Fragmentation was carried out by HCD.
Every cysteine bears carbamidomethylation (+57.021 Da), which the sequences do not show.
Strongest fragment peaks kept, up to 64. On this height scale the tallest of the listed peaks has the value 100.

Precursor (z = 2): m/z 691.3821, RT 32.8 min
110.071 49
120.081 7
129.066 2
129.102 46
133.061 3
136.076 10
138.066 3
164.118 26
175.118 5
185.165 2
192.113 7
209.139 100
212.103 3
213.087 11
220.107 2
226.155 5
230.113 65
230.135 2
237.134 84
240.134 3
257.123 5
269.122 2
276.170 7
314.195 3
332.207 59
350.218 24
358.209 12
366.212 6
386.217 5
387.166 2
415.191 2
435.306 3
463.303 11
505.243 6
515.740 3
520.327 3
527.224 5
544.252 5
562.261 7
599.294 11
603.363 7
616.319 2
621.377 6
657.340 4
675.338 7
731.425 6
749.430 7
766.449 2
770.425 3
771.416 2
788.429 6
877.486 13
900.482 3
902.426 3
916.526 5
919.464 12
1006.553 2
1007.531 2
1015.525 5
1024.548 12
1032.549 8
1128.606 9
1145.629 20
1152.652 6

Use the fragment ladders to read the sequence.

A neutral mass of 1380.750 Da follows from the precursor at m/z 691.3821 with charge 2+.

The y-ion series, read from the C-terminus, with a start of 19.018 (water plus a proton):
y1 133.061: +114.043 = N
y2 230.113: +97.052 = P
y3 358.209: +128.096 = K
y 919.464: +561.255 = a gap that this step does not resolve
y 1032.549: +113.085 = L/I
y 1145.629: +113.080 = L/I
Whole peptide (MH+) minus the last y ion: 236.13 = a gap, perhaps H + V

b ladder as read from the N-terminus, with a proton (1.007) as the base:
b2 237.134: +236.127 = a gap, perhaps H + V
b3 350.218: +113.084 = L/I
b4 463.303: +113.085 = L/I
b5 520.327: +57.024 = G
b6 621.377: +101.050 = T
b7 749.430: +128.053 = Q
b8 877.486: +128.056 = Q
b9 1024.548: +147.062 = F
b10 1152.652: +128.104 = K
Last b ion to whole peptide (MH+, less water): 211.09 = a gap, perhaps N + P

Partial sequence: [gap 236.127]LLGTQQFKPN. I and L are not distinguished.

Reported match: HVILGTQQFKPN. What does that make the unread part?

HV weighs 236.127, for the gap of 236.127.
The whole peptide comes to 1380.751 Da, against 1380.750 measured.

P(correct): 99%
What each peak is: 110.07 immonium H, 120.08 immonium F, 133.06 y1, 209.14 a2, 212.10 y2-H2O, 213.09 y2-NH3, 226.16 internal-KP, 230.11 y2, 237.13 b2, 257.12 internal-QQ, 276.17 internal-FK, 332.21 b3-H2O, 350.22 b3, 358.21 y3, 366.21 b7-H2O 2+, 415.19 internal-GTQQ, 435.31 a4, 463.30 b4, 505.24 internal-TQQF, 520.33 b5, 603.36 b6-H2O, 621.38 b6, 731.43 b7-H2O, 749.43 b7, 877.49 b8, 902.43 y8-NH3, 919.46 y8, 1006.55 b9-H2O, 1007.53 b9-NH3, 1015.53 y9-NH3, 1024.55 b9, 1032.55 y9, 1128.61 y10-NH3, 1145.63 y10, 1152.65 b10